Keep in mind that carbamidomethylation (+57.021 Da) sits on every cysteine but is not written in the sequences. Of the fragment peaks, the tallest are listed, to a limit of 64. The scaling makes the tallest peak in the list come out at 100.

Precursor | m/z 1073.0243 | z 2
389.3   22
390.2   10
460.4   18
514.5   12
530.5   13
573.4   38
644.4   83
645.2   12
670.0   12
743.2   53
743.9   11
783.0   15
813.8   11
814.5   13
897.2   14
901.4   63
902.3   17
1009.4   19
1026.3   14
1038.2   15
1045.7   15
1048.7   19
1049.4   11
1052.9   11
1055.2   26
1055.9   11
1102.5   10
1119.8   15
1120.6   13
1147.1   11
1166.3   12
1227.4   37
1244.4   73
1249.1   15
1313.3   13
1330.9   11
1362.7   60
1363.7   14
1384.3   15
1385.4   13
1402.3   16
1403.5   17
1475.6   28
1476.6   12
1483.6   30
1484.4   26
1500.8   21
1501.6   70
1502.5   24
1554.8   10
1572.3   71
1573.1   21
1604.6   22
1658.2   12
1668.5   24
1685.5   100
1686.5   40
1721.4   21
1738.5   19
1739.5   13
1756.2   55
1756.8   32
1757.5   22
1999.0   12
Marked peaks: y3 +NQK = 389.3 | y5 +LA = 573.4 | y6 +A = 644.4 | y7 +V = 743.2 | y8 +A = 814.5 | y9 +S = 901.4 | y10 +F = 1048.7 | y13 +NEA = 1362.7 | y14 +I = 1475.6 | y15 +E = 1604.6 | b5 = 670.0 | b7 +IN = 897.2 | b8 +E = 1026.3 | b10 +AF = 1244.4 | b12 +SA = 1402.3 | b13 +V = 1501.6 | b14 +A = 1572.3 | b15 +L = 1685.5 | b16 +A = 1756.8 | b18 +NQ = 1999.0 | y11-NH3 = 1102.5 | b8-NH3 = 1009.4 | b10-NH3 = 1227.4 | b13-H2O = 1483.6 | y6+i = 645.2 | y9+i = 902.3 | y13+i = 1363.7 | b12+i = 1403.5 | y14+i = 1476.6 | b13-H2O+i = 1484.4 | b13+i = 1502.5 | b15+i = 1686.5
Proposed sequence: VDYYEINEAFSAVALANQK, 99%
Mass error: -4.0 ppm
Share of listed intensity explained: 68%
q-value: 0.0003
Neutral mass: 2144.034 Da
Residues the ladder does not order: V1-Y4, N17-Q18

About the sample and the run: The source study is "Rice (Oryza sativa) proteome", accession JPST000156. organism=Oryza sativa. Recorded for this sample: material: undifferentiated cultured cells; extract: tryptic digest; fraction: IEF fraction 1. enzyme=trypsin. Acquired on LTQ Orbitrap. Fragment tolerance: 0.5 m/z.